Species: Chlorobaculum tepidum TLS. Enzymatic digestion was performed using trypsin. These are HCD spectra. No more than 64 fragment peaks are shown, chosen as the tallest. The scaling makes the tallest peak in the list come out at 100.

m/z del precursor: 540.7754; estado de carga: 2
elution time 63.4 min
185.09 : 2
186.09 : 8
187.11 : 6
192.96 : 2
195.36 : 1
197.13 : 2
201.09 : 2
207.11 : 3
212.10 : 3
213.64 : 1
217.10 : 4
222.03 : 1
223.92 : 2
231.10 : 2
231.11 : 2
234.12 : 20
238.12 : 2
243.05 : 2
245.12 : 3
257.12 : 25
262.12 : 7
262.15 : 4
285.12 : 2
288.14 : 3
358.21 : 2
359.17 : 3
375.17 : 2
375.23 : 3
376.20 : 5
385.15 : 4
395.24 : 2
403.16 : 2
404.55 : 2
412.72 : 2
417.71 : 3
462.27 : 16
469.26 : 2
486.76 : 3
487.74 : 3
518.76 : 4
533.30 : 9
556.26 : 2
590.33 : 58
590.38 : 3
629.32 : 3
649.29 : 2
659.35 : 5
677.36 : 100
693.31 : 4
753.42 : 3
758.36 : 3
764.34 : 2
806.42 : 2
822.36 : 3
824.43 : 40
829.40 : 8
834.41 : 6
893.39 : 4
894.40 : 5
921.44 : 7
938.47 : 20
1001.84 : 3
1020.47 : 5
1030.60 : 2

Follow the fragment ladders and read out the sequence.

Taking the precursor at m/z 540.7754 with its charge of 2+, we get a neutral mass of 1079.536 Da.

The y series is read from the C-terminus and starts from water plus a proton (19.018):
y2 262.15: +243.13 = maybe D + K, or R + S; order not shown
y3 375.23: +113.08 = L/I
y4 462.27: +87.04 = S
y5 533.30: +71.03 = A
y6 590.33: +57.03 = G
y7 677.36: +87.03 = S
y8 824.43: +147.07 = F
y9 938.47: +114.04 = N
From: last y ion; to: whole peptide (MH+); difference: 142.07 = possibly A + A

That gives [142.07]NFSGASL[243.13]; these steps do not settle the rest. L is written for L/I.

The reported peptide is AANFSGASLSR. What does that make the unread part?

142.07: AA, 142.074 by calculation
243.13: SR, 243.133 by calculation
Total: 1079.536 Da calculated, 1079.536 Da from the precursor.

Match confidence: almost certain
Ion assignments: AN internal = 186.09; NF-CO internal = 234.12; y2-NH3 = 245.12; b3 = 257.12; NF internal = 262.12; y2 = 262.15; y3-NH3 = 358.21; y3 = 375.23; y8^2 = 412.72; y4 = 462.27; y5 = 533.30; y6 = 590.33; y7-H2O = 659.35; y7 = 677.36; y8-H2O = 806.42; y8 = 824.43; y9-NH3 = 921.44; y9 = 938.47